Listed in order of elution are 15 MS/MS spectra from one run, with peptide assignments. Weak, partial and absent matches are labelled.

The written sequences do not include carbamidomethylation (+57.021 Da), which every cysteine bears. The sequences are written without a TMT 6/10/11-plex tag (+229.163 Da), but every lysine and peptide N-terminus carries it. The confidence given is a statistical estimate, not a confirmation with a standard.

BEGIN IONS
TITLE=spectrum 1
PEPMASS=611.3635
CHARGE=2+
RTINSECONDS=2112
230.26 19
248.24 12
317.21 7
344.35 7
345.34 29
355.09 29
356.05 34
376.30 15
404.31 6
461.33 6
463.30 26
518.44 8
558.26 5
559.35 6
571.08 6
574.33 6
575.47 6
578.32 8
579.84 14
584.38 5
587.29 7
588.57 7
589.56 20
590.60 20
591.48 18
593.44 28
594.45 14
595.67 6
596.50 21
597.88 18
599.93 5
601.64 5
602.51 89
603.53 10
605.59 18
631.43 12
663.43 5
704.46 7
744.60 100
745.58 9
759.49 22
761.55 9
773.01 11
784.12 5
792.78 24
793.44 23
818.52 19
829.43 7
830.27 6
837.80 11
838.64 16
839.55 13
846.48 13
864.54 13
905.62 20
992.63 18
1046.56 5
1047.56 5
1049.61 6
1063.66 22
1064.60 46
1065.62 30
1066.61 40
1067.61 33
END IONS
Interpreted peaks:
y2+ +SK	463.30
y4+ +LQ	704.46
y5+ +G	761.55
y6+ +G	818.52
y7+ +S	905.62
b1+ +S	317.21
b2+ +S	404.31
b3+ +G	461.33
b4+ +G	518.44
b5+ +L	631.43
b6+ +Q	759.49
b7+ +S	846.48
y3-NH3+	574.33
b7-NH3+	829.43
y1+ or a2+	376.30
prec-H2O++	602.51
Peptide call: SSGGLQSK
Est. probability: 99%
PTMs: only the fixed ones
Chemical formula: C46[13C]8H94N12[15N]2O17
Precursor error: -0.5 ppm
Cleavages seen: 7 of 7
Source protein: Poly(A) polymerase gamma (PAPOLG, Q9BWT3)
Protein's organism: Homo sapiens
Measured neutral mass: 1220.712 Da

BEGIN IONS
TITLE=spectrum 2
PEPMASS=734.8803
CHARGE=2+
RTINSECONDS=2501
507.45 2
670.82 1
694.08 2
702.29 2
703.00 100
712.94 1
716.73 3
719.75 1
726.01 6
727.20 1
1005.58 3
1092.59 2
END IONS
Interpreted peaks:
y2+ +MK	507.45
y7+	1005.58
prec-H2O++	726.01
Peptide call: M(ox)SPTGNEMK
Est. probability: 90%
PTMs: oxidation on M1
Chemical formula: C55[13C]8H107N13[15N]2O20S2
Precursor error: -0.5 ppm
Cleavages seen: 2 of 8
Source protein: Sciellin (SCEL, O95171)
Protein's organism: Homo sapiens
Measured neutral mass: 1467.746 Da

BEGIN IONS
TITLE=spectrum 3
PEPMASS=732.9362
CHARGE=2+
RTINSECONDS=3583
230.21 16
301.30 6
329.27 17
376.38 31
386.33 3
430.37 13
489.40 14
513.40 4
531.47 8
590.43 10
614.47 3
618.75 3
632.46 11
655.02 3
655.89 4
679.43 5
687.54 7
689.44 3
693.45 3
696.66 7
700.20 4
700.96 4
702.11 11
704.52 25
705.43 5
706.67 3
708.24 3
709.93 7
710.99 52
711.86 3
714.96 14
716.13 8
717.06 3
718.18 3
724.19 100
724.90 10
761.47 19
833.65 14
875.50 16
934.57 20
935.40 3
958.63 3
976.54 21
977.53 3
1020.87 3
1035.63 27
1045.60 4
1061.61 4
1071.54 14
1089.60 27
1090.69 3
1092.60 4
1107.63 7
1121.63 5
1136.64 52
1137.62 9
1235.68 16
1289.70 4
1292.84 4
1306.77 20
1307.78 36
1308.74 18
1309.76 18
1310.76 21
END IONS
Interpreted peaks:
y1+ +K	376.38
y2+ +I	489.40
y3+ +T	590.43
y4+ +N	704.52
y5+ +E	833.65
y6+ +T	934.57
y7+ +T	1035.63
y8+ +T	1136.64
b1+ +V	329.27
b2+ +T	430.37
b3+ +T	531.47
b4+ +T	632.46
b5+ +E	761.47
b6+ +N	875.50
b7+ +T	976.54
b8+ +I	1089.60
y4-NH3+	687.54
b3-H2O+	513.40
b4-H2O+	614.47
b7-H2O+	958.63
b8-H2O+	1071.54
a1+	301.30
a8+	1061.61
prec-H2O++	724.19
y4+ isotope	705.43
y6+ isotope	935.40
b7+ isotope	977.53
b8+ isotope	1090.69
y8+ isotope	1137.62
Peptide call: VTTTENTIK
Est. probability: 99%
PTMs: only the fixed ones
Chemical formula: C58[13C]8H115N13[15N]2O21
Precursor error: -1.5 ppm
Cleavages seen: 8 of 8
Source protein: Very large A-kinase anchor protein (CRYBG3, Q68DQ2)
Protein's organism: Homo sapiens
Measured neutral mass: 1463.858 Da

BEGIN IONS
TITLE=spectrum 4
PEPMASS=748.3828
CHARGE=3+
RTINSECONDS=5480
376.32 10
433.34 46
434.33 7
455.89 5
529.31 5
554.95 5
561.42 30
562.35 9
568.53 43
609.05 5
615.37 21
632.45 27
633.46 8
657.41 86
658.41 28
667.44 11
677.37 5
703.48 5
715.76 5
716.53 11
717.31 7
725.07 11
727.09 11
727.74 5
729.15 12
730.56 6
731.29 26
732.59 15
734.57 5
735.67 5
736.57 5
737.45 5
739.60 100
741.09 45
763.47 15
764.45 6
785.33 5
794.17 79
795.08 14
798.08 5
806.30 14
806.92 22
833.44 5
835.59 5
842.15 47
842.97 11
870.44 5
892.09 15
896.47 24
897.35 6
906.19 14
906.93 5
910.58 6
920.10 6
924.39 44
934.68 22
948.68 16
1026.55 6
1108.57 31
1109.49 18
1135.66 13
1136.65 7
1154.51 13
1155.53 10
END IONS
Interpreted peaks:
y1+ +K	376.32
y2+ +G	433.34
y3+ +Q	561.42
y4+ +A	632.45
y5+ +M	763.47
y6+ +F	910.58
y6++	455.89
y8+ +PQ	1135.66
y8++	568.53
y12++	794.17
b3+ +SPD	529.31
b4+ +Q	657.41
b7+ +PPP	948.68
b8+ +C	1108.57
b8++	554.95
b10++ +PQ	667.44
b11++ +F	741.09
b12++ +M	806.30
b13++ +A	842.15
b14++ +Q	906.19
b15++ +G	934.68
y4-NH3+	615.37
b5-NH3+	737.45
y2+ isotope	434.33
y3+ isotope	562.35
y4+ isotope	633.46
b4+ isotope	658.41
y5+ isotope	764.45
b8+ isotope	1109.49
y8+ isotope	1136.65
Peptide call: SPDQPPPCPQFMAQGK
Est. probability: 99%
PTMs: only the fixed ones
Chemical formula: C93[13C]8H157N23[15N]2O28S2
Precursor error: -0.7 ppm
Cleavages seen: 10 of 15
Source protein: Isoform Gamma of Paxillin (PXN, P49023-3)
Protein's organism: Homo sapiens
Measured neutral mass: 2242.127 Da

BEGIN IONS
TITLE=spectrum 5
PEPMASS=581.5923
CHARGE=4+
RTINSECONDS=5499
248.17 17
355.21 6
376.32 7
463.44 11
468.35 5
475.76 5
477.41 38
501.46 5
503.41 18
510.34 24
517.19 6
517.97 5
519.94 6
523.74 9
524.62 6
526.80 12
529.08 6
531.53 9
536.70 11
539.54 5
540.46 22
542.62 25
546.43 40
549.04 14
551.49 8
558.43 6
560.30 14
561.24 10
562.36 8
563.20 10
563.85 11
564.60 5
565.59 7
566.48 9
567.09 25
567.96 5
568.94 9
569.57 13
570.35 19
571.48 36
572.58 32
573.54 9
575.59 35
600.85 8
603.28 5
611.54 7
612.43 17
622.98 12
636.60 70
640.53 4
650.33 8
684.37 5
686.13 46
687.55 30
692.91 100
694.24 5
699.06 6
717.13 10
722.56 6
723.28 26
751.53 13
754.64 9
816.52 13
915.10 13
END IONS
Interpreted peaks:
y4+	468.35
y11++	622.98
y12++ +E	687.55
y13++ +Q	751.53
y15+++ +PL	571.48
b4+	612.43
b9++	575.59
Peptide call: SVPVPLQEAPQQRPVVPPR
Est. probability: 90%
PTMs: only the fixed ones
Chemical formula: C102[13C]4H176N29[15N]O28
Precursor error: +1.1 ppm
Cleavages seen: 6 of 18
Source protein: SH3 and PX domain-containing protein 2B (SH3PXD2B, A1X283)
Protein's organism: Homo sapiens
Measured neutral mass: 2322.340 Da

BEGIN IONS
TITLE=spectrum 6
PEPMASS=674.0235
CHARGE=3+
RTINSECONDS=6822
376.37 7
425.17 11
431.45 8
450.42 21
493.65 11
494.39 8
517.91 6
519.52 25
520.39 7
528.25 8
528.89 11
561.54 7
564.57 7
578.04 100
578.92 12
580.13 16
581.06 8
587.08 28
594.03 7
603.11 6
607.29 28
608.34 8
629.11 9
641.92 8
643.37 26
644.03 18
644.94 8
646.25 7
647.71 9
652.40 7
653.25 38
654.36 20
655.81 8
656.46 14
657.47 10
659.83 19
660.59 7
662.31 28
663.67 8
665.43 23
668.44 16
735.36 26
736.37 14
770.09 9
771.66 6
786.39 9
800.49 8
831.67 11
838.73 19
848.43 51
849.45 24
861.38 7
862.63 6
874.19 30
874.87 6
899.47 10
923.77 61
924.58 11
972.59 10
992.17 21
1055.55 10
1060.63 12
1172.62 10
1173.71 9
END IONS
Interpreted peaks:
y5+	607.29
y6+ +Q	735.36
y7+ +I	848.43
y9++ +SV	517.91
y10++ +S	561.54
b5+	786.39
b6+ +L	899.47
b9+ +SSV	1172.62
b9++	587.08
b10++ +I	643.37
b13++ +QDM(ox)	838.73
b14++ +A	874.19
b15++ +V	923.77
b8-H2O+	1055.55
b8-H2O++	528.25
b9-H2O++	578.04
y5+ isotope	608.34
y6+ isotope	736.37
y7+ isotope	849.45
b9+ isotope	1173.71
Peptide call: LADEQLSSVIQDM(ox)AVR
Est. probability: 90%
PTMs: oxidation on M13
Chemical formula: C82[13C]4H147N22[15N]O30S
Precursor error: -1.1 ppm
Cleavages seen: 9 of 15
Source protein: sn-1-specific diacylglycerol lipase ABHD11 (ABHD11, Q8NFV4)
Protein's organism: Homo sapiens
Measured neutral mass: 2019.049 Da

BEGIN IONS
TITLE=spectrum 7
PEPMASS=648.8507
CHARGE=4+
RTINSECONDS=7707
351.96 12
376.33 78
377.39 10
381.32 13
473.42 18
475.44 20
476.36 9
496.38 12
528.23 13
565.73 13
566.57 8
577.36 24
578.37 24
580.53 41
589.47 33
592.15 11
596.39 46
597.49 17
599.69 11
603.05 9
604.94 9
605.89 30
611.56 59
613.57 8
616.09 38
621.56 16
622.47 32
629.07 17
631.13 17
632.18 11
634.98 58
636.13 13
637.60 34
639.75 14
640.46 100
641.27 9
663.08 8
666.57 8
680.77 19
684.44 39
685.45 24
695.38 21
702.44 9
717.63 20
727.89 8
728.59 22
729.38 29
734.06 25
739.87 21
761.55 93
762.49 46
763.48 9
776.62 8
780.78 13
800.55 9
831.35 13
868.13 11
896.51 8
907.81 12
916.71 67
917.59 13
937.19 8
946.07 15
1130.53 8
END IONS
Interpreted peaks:
y1+ +K	376.33
y2+ +V	475.44
y3+ +N	589.47
y4+ +L	702.44
y4++	351.96
y11++	717.63
y15++	916.71
b3+ +VTF	577.36
b5+ +AL	761.55
b9++	580.53
b11++ +ET	695.38
b15++	896.51
b16++ +V	946.07
y4-H2O+	684.44
b16-H2O++	937.19
y14++ or b14++	868.13
y1+ isotope	377.39
b5+ isotope	762.49
Peptide call: VTFALPDDAETEDTGVLNVK
Est. probability: 90%
PTMs: only the fixed ones
Chemical formula: C109[13C]8H188N24[15N]2O39
Precursor error: +0.0 ppm
Cleavages seen: 9 of 19
Source protein: U3 small nucleolar ribonucleoprotein protein MPP10 (MPHOSPH10, O00566)
Protein's organism: Homo sapiens
Measured neutral mass: 2591.374 Da

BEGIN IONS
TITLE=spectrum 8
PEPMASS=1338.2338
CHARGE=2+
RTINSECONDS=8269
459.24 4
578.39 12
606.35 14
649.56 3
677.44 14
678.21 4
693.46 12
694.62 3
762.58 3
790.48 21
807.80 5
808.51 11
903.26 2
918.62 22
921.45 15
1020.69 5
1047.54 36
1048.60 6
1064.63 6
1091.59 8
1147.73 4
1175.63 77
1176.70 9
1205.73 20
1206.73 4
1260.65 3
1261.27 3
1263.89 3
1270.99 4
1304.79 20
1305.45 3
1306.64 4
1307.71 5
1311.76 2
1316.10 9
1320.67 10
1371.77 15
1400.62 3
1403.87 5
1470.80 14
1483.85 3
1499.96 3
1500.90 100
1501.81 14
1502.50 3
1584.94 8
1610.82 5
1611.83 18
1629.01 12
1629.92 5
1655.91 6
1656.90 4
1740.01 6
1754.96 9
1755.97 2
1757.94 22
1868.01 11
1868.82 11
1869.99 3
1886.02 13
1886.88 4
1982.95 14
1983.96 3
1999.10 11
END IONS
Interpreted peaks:
y3+ +TTK	578.39
y4+ +D	693.46
y5+ +D	808.51
y6+ +I	921.45
y7+ +V	1020.69
y8+ +A	1091.59
y9+ +N	1205.73
y10+ +V	1304.79
y11+ +V	1403.87
y12+ +P	1500.90
y13+ +Q	1629.01
y14+ +E	1757.94
y15+ +Q	1886.02
y16+ +L	1999.10
b3+ +ASA	459.24
b4+ +F	606.35
b5+ +A	677.44
b6+ +L	790.48
b7+ +Q	918.62
b8+ +E	1047.54
b9+ +Q	1175.63
b11+ +PV	1371.77
b12+ +V	1470.80
b13+ +N	1584.94
b14+ +A	1655.91
b15+ +V	1754.96
b17+ +ID	1982.95
y12-NH3+	1483.85
y13-H2O+	1610.82
y13-NH3+	1611.83
y14-H2O+	1740.01
a6+	762.58
a9+	1147.73
b16+ or y15-H2O+	1868.01
y4+ isotope	694.62
b8+ isotope	1048.60
b9+ isotope	1176.70
y9+ isotope	1206.73
y12+ isotope	1501.81
y13+ isotope	1629.92
b14+ isotope	1656.90
b15+ isotope	1755.97
y15+ isotope	1886.88
b17+ isotope	1983.96
Peptide call: ASAFALQEQPVVNAVIDDTTK
Est. probability: 99%
PTMs: only the fixed ones
Chemical formula: C113[13C]8H197N27[15N]2O38
Precursor error: -2.0 ppm
Cleavages seen: 16 of 20
Source protein: Dihydrolipoyllysine-residue succinyltransferase component of 2-oxoglutarate dehydrogenase complex, mitochondrial (DLST, P36957)
Protein's organism: Homo sapiens
Measured neutral mass: 2674.453 Da

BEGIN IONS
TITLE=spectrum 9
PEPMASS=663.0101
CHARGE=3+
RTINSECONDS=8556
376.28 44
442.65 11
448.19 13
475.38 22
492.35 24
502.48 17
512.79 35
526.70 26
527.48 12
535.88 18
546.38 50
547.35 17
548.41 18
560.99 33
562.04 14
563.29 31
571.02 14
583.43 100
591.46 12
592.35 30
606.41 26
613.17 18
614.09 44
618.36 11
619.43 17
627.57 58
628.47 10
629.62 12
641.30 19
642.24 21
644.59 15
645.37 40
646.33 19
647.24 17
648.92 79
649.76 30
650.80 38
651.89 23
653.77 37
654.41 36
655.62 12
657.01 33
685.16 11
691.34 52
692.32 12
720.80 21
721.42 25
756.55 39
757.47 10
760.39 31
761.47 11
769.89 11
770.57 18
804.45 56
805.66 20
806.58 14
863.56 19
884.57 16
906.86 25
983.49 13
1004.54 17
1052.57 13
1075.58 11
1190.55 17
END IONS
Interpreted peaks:
y3+ +WSR	448.19
y4+ +D	563.29
y5+ +Q	691.34
y6+ +L	804.45
y8+ +SL	1004.54
y12++	685.16
b3+ +MEE	619.43
b6+ +PPA	884.57
b7+ +V	983.49
b7++	492.35
b8++ +S	535.88
b9++ +L	592.35
b10++ +L	648.92
b12++ +QD	770.57
b13++ +W	863.56
b14++ +S	906.86
b8-H2O+	1052.57
b9-H2O++	583.43
prec-H2O+++	657.01
y5+ isotope	692.32
Peptide call: MEEPPAVSLLQDWSR
Est. probability: 99%
PTMs: only the fixed ones
Chemical formula: C85[13C]4H140N21[15N]O27S
Precursor error: +0.1 ppm
Cleavages seen: 10 of 14
Source protein: Spindlin interactor and repressor of chromatin-binding protein (SPINDOC, Q9BUA3)
Protein's organism: Homo sapiens
Measured neutral mass: 1986.008 Da

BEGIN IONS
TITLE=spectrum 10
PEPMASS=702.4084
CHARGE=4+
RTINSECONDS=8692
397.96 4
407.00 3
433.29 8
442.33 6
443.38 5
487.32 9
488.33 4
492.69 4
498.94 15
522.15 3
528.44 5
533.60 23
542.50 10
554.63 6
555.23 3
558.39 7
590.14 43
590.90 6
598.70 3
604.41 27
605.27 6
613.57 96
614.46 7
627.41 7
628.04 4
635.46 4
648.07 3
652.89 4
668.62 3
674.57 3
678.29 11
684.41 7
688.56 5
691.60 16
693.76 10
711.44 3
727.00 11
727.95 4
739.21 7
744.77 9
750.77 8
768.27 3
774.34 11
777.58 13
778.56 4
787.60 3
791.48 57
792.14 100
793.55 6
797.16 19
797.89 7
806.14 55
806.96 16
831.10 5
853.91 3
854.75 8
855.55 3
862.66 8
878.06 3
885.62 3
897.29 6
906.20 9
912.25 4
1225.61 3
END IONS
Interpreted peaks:
y5+	487.32
y6+ +A	558.39
y13+	1225.61
y13++	613.57
y14++ +R	691.60
y15++ +A	727.00
y16++ +T	777.58
y17++ +G	806.14
y18++ +L	862.66
y19++ +S	906.20
b5+	711.44
b8++ +TAI	498.94
b9++ +S	542.50
b14++	791.48
y17-H2O++	797.16
y13-H2O++ or y19+++	604.41
y5+ isotope	488.33
Peptide call: IALALTAISLGTARPPPSMSAAGLAAR
Est. probability: 90%
PTMs: only the fixed ones
Chemical formula: C121[13C]4H217N34[15N]O35S
Precursor error: -2.0 ppm
Cleavages seen: 10 of 26
Source protein: Serine/arginine repetitive matrix protein 2 (SRRM2, Q9UQ35)
Protein's organism: Homo sapiens
Measured neutral mass: 2805.604 Da

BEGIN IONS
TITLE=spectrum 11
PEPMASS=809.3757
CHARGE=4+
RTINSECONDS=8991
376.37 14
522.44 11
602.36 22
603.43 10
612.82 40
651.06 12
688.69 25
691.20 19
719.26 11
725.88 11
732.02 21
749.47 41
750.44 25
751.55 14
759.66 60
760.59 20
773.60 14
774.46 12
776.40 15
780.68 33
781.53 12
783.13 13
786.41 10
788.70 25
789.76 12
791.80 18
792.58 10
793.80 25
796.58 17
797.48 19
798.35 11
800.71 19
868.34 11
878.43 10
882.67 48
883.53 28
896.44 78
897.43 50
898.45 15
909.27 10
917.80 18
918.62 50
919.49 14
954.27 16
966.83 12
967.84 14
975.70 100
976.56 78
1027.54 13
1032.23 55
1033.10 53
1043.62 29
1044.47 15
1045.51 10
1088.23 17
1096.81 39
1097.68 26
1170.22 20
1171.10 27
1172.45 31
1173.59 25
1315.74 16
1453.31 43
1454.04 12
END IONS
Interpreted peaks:
y12++	759.66
y14++ +MD	882.67
y16++ +DA	975.70
y17++ +L	1032.23
y17+++	688.69
y18++ +E	1096.81
y19++ +F	1170.22
y19+++	780.68
b3+ +EQD	602.36
b4+ +F	749.47
b5+ +F	896.44
b6+ +F	1043.62
b7+ +E	1172.45
b5-H2O+ or y21+++	878.43
b3+ isotope	603.43
b4+ isotope	750.44
b5+ isotope	897.43
b6+ isotope	1044.47
b7+ isotope	1173.59
Peptide call: EQDFFFELDAMDHLQSFIADCDRR
Est. probability: 90%
PTMs: only the fixed ones
Chemical formula: C139[13C]4H209N36[15N]O45S2
Precursor error: -0.4 ppm
Cleavages seen: 8 of 23
Source protein: Putative RNA-binding protein Luc7-like 2 (LUC7L2, Q9Y383)
Protein's organism: Homo sapiens
Measured neutral mass: 3233.474 Da

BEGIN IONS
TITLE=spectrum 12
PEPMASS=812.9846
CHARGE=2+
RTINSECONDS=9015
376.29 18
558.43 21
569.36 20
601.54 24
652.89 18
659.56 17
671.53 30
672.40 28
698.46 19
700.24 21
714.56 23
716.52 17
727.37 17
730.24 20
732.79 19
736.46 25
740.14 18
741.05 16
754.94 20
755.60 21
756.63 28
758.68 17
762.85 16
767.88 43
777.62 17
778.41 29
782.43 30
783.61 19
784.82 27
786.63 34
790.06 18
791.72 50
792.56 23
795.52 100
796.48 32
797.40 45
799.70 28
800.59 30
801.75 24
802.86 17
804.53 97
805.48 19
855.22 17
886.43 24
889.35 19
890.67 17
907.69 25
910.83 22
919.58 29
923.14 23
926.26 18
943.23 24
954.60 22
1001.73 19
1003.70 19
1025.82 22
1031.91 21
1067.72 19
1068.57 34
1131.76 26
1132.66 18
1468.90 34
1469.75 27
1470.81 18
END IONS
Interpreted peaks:
y6+	736.46
y8+ +FA	954.60
y9+ +L	1067.72
b3+ +SQL	558.43
b4+ +L	671.53
b6+ +FA	889.35
b5-H2O+	800.59
Peptide call: SQLLFALVFTTR
Est. probability: 70%
Next best: SQILFALVFTTR 15%; other 15%
Measured neutral mass: 1623.955 Da

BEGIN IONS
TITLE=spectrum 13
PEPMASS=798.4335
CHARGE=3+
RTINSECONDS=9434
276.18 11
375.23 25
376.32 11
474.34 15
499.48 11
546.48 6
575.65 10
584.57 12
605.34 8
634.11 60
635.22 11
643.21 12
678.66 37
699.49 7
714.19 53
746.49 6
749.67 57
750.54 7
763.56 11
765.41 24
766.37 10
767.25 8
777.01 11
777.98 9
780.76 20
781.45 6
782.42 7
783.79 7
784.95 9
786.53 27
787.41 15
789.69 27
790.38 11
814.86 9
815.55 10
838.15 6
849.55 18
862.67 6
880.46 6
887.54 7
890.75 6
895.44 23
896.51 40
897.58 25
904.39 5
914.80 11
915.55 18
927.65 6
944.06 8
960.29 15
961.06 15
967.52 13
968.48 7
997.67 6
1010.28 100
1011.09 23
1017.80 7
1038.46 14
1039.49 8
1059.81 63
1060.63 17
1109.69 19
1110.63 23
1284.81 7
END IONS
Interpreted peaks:
y2+ +TR	276.18
y3+ +V	375.23
y4+ +V	474.34
y5+ +M	605.34
y6+ +C	765.41
y7+ +M	896.51
y8+ +A	967.52
y9+ +A	1038.46
y10+ +A	1109.69
y17++	904.39
b5+	699.49
b8+ +LNA	997.67
b11+ +STV	1284.81
b11++	643.21
b12++ +A	678.66
b13++ +A	714.19
b14++ +A	749.67
b15++ +M	814.86
b18++ +CMV	1010.28
b19++ +V	1059.81
y10-H2O++	546.48
y15-H2O++	782.42
b10-H2O++	584.57
b11-H2O++	634.11
b3+ or b8++	499.48
b16++ or y17-H2O++	895.44
y6+ isotope	766.37
y7+ isotope	897.58
y8+ isotope	968.48
y9+ isotope	1039.49
Peptide call: VLGSILNASTVAAAMCMVVTR
Est. probability: 99%
PTMs: only the fixed ones
Chemical formula: C99[13C]4H182N27[15N]O30S3
Precursor error: -2.4 ppm
Cleavages seen: 12 of 20
Source protein: RNA-binding protein RO60 (RO60, P10155)
Protein's organism: Homo sapiens
Measured neutral mass: 2392.279 Da

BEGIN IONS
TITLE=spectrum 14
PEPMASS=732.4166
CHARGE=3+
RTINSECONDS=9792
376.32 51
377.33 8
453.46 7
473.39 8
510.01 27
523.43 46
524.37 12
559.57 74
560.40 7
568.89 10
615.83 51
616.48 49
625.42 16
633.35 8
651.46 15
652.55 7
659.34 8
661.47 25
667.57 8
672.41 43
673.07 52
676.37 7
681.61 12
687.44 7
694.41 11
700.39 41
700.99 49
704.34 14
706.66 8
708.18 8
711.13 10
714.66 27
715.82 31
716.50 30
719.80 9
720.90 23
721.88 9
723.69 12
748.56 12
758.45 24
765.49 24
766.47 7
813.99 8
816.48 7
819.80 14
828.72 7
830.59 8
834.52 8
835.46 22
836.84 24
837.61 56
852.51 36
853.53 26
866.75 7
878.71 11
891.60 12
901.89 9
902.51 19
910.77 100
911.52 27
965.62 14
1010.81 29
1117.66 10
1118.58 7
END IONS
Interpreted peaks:
y1+ +K	376.32
y2+ +F	523.43
y3+ +Q	651.46
y4+ +N	765.49
y5+ +S	852.51
y6+ +I	965.62
y10++	681.61
b6++	453.46
b7++ +L	510.01
b8+ +V	1117.66
b8++	559.57
b9++ +L	615.83
b10++ +I	672.41
b11++ +S	715.82
b13++ +NQ	836.84
b14++ +F	910.77
y3-H2O+	633.35
y5-NH3+	835.46
b4-H2O+	687.44
b5-H2O+	816.48
b5+ or y5-H2O+	834.52
y1+ isotope	377.33
y2+ isotope	524.37
y3+ isotope	652.55
y4+ isotope	766.47
b8+ isotope	1118.58
Peptide call: CALMEALVLISNQFK
Est. probability: 99%
PTMs: only the fixed ones
Chemical formula: C93[13C]8H169N21[15N]2O26S2
Precursor error: +0.9 ppm
Cleavages seen: 10 of 14
Source protein: Exportin-5 (XPO5, Q9HAV4)
Protein's organism: Homo sapiens
Measured neutral mass: 2194.228 Da

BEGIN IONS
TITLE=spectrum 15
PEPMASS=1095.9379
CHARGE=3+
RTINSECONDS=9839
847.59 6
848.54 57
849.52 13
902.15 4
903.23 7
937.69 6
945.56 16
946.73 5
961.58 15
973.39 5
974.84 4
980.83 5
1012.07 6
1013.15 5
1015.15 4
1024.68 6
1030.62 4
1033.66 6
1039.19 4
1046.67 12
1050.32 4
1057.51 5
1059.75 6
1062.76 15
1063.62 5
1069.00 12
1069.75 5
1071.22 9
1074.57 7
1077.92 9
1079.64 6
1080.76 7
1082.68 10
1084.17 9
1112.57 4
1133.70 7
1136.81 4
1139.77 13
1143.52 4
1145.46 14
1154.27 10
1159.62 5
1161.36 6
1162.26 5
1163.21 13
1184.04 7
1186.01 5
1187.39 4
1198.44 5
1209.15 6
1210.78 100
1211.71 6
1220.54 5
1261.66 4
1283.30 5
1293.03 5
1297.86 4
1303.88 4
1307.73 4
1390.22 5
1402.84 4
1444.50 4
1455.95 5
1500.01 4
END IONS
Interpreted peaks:
y5+	848.54
y6+ +L	961.58
y7+ +T	1062.76
y8+ +A	1133.70
y10+ +SS	1307.73
b6+	945.56
b7+ +T	1046.67
b12+	1500.01
b21++	1163.21
b21-H2O++	1154.27
b22-H2O++	1210.78
y5+ isotope	849.52
y7+ isotope	1063.62
Peptide call: FLWGIVTPLATAFGTSSSSATLPLMMK
Est. probability: 90%
PTMs: only the fixed ones
Chemical formula: C147[13C]8H247N31[15N]2O40S2
Precursor error: -1.2 ppm
Cleavages seen: 8 of 26
Source protein: Neutral amino acid transporter B(0) (SLC1A5, Q15758)
Protein's organism: Homo sapiens
Measured neutral mass: 3284.792 Da

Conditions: Sample source (organism): Homo sapiens. Proteins were digested with trypsin. Mass spectrometer Orbitrap Fusion Lumos, fragmentation CID. Fragment m/z values are accurate only to about 0.5.